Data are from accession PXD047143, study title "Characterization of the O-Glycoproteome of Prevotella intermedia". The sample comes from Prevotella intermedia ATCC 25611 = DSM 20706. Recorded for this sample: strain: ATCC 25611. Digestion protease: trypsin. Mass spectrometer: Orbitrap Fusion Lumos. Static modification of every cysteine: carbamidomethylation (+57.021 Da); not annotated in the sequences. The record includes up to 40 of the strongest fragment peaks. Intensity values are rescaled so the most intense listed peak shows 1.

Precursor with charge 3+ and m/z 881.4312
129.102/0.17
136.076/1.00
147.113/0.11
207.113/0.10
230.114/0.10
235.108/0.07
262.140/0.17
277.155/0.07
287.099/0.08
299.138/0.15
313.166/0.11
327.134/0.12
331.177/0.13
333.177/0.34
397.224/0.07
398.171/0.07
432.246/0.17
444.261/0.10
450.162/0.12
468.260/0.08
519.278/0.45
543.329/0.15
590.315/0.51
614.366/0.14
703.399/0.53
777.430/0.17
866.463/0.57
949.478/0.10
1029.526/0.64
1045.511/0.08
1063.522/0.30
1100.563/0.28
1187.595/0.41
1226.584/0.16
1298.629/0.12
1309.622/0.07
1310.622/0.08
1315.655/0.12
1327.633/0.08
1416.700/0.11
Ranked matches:
1) KW[Oxidation]IVAYGDNYTQSAYYLASVADK (likely, 75%)
2) another sequence or form (long shot, 25%)
Ion assignments: 129.102 = y1-H2O, 136.076 = Imm-Y, 147.113 = y1, 207.113 = internal-AY-CO, 230.114 = internal-TQ, 235.108 = internal-AY, 262.140 = y2, 277.155 = internal-YL, 287.099 = internal-GDN, 299.138 = internal-YY-CO, 313.166 = b2-H2O, 327.134 = internal-YY, 331.177 = b2, 333.177 = y3, 398.171 = internal-AYY, 432.246 = y4, 444.261 = b3, 450.162 = internal-YGDN, 519.278 = y5, 543.329 = b4, 590.315 = y6, 614.366 = b5, 703.399 = y7, 777.430 = b6, 866.463 = y8, 949.478 = b8, 1029.526 = y9, 1045.511 = b9-H2O, 1063.522 = b9, 1100.563 = y10, 1187.595 = y11, 1226.584 = b10, 1298.629 = y12-NH3, 1309.622 = b11-H2O, 1310.622 = b11-H2O M+1, 1315.655 = y12, 1327.633 = b11, 1416.700 = y13